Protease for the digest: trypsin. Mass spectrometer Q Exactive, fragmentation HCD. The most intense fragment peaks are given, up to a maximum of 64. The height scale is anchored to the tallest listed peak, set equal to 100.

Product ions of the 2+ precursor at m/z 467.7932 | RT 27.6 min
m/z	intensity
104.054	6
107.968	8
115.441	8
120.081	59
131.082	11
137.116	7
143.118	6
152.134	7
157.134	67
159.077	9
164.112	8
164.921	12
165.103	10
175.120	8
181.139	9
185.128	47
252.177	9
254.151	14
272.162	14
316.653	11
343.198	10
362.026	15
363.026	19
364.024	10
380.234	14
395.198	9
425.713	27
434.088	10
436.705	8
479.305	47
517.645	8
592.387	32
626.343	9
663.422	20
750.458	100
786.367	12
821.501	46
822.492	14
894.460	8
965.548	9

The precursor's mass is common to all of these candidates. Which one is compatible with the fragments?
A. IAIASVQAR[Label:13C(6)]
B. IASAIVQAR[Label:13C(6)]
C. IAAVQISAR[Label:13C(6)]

B (IASAIVQAR[Label:13C(6)]).

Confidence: very strong
Marked peaks:
131.082	internal AS-CO
157.134	a2
159.077	internal AS
164.112	y1-NH3
181.139	y1
185.128	b2
252.177	y2
254.151	b3-H2O
272.162	b3
343.198	b4
380.234	y3
479.305	y4
592.387	y5
663.422	y6
750.458	y7
821.501	y8